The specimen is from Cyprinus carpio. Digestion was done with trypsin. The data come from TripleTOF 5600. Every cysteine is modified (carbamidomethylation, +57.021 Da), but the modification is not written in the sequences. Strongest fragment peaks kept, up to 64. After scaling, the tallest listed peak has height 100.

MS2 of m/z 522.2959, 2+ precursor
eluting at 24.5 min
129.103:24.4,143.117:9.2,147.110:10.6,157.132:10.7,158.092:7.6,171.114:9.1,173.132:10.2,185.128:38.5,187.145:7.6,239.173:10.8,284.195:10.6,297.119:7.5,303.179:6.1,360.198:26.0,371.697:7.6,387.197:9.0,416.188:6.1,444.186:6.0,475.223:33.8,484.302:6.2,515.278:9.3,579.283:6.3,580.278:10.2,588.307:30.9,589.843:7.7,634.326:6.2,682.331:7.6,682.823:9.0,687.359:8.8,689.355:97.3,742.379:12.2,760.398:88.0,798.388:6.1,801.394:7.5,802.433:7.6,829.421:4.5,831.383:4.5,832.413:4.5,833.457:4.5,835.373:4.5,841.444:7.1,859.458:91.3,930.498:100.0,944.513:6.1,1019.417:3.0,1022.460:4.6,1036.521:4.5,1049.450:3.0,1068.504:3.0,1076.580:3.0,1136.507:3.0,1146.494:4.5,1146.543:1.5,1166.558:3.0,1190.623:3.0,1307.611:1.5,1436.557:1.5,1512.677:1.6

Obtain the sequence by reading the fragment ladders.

Precursor at m/z 522.2959 and 2+, hence neutral mass 1042.577 Da.

y series, C-terminal residue first, counted from water plus a proton (19.018):
y ion 360.198: +341.180 = an unresolved gap
y ion 475.223: +115.025 = D
y ion 588.307: +113.084 = L/I
y ion 689.355: +101.048 = T
y ion 760.398: +71.043 = A
y ion 859.458: +99.060 = V
y ion 930.498: +71.040 = A
Gap from the last y ion to MH+: 113.09 = L/I

b ladder, read from the N-terminal end, beginning with a proton (1.007):
b2 185.128: +184.121 = a gap that may be A + L/I (this step gives no order)
b3 284.195: +99.067 = V

These steps get as far as LAVATLD[341.180 Da], leaving the gaps open. Leu and Ile weigh the same, so both are written L.

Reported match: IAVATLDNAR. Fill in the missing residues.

- NAR: calculated 341.181, observed 341.180
The peptide's calculated mass is 1042.577 Da.

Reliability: confident
Peak identities: {"y3": 360.20, "y4": 475.22, "y5": 588.31, "y6": 689.36, "y7": 760.40, "y8": 859.46, "y9": 930.50, "b2": 185.13, "b3": 284.20, "y1-17": 158.09, "y7-18": 742.38, "y7-18(2+)": 371.70, "y8-18": 841.44, "a2": 157.13, "internal-AV-28": 143.12, "internal-AV": 171.11}